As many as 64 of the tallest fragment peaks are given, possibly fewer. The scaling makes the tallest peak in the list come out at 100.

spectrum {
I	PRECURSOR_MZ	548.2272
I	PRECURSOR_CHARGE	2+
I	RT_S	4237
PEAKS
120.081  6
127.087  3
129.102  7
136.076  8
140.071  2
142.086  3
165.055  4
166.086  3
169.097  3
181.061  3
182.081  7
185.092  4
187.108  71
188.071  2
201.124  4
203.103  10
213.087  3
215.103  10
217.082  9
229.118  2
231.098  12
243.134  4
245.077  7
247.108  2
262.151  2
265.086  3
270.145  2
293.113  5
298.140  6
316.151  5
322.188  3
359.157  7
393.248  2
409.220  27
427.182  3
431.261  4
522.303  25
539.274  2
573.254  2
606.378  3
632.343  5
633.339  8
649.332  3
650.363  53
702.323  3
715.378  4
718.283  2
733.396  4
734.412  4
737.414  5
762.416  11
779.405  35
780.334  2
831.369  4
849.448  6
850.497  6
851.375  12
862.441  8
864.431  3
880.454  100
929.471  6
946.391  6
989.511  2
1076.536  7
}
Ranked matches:
1. DEADRMLDM (low, 60%)
2. DEADRMIDM (very low, 25%)
The I/L forms fit the peaks equally well.
Neutral mass: 1094.440 Da
Explained peaks (first sequence): {"y7": 851.375, "a2": 217.082, "b2": 245.077, "b8": 946.391, "b7": 831.369, "y2": 265.086, "y6": 780.334, "b6": 718.283}
Probable second peptide in the scan: DVTEQISRF [z=2] - y1 166.086, b2 215.103, b3 316.151, y2 322.188, y3 409.220, y4 522.303, b5 573.254, y5 650.363, y6 779.405, y7 880.454, b8 929.471

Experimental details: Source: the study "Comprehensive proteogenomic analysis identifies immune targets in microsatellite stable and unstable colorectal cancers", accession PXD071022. The sample under study is from Homo sapiens. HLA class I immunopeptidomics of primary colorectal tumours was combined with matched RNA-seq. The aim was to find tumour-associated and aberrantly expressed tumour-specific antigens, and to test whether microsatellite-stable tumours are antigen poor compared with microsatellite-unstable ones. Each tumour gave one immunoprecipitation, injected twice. The sample: material: primary tumor tissue (large intestine); clinical group: colorectal adenocarcinoma; extract: HLA class I peptides (W6/32 immunoprecipitation). Take into account that no protease digestion was applied to these peptides. Mass spectrometer: Orbitrap Ascend.